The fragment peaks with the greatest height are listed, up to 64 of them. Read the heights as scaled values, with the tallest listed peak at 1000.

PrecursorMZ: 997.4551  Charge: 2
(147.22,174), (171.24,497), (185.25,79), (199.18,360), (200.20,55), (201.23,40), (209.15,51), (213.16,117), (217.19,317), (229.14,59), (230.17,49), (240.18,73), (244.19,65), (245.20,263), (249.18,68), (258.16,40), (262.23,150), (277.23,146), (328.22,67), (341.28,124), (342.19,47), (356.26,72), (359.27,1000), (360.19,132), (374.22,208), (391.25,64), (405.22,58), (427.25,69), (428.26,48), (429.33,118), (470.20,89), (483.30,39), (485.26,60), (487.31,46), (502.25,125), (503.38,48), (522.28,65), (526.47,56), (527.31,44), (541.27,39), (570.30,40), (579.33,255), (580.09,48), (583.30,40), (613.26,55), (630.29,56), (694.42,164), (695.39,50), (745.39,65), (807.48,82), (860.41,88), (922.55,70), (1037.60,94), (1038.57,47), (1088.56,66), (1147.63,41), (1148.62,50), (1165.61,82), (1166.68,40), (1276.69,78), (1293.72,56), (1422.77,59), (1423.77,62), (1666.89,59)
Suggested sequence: VVEPFEQQDDIDGYPDK - 99%
Molecular formula: C88H128N20O33; Calculated mass: 1992.8953 Da; Mass error: +0.2 ppm; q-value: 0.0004; Neutral mass: 1992.896 Da; Cleavage: one end was not made by the enzyme; Residues whose order the peaks leave open: P4-F5
Matched peaks: 359.27 -> y3, 171.24 -> a2, 199.18 -> b2, 245.20 -> y2-NH3, 579.33 -> y5, 147.22 -> y1, 694.42 -> y6, 262.23 -> y2, 360.19 -> y3 13C, 341.28 -> y3-H2O, 1037.60 -> y9, 1165.61 -> y10, 807.48 -> y7, 1276.69 -> y11-NH3, 922.55 -> y8, 328.22 -> b3, 522.28 -> y4, 244.19 -> y2-H2O, 1423.77 -> y12 13C, 1666.89 -> y14, 1422.77 -> y12, 1293.72 -> y11, 1148.62 -> y10-NH3, 695.39 -> y6 13C, 1038.57 -> y9 13C, 1147.63 -> y10-H2O, 1166.68 -> y10 13C, 583.30 -> y10^2

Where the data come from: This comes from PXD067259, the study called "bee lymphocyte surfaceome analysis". The sample under study is from Apis mellifera. Sample conditions: material: hemocytes; extract: cell-surface tryptic shaving peptides. Enzymatic digestion was performed using trypsin. The instrument was Orbitrap Exploris 240, and the fragmentation method was HCD. Fragments were measured at unit resolution, so match them within 0.5 m/z.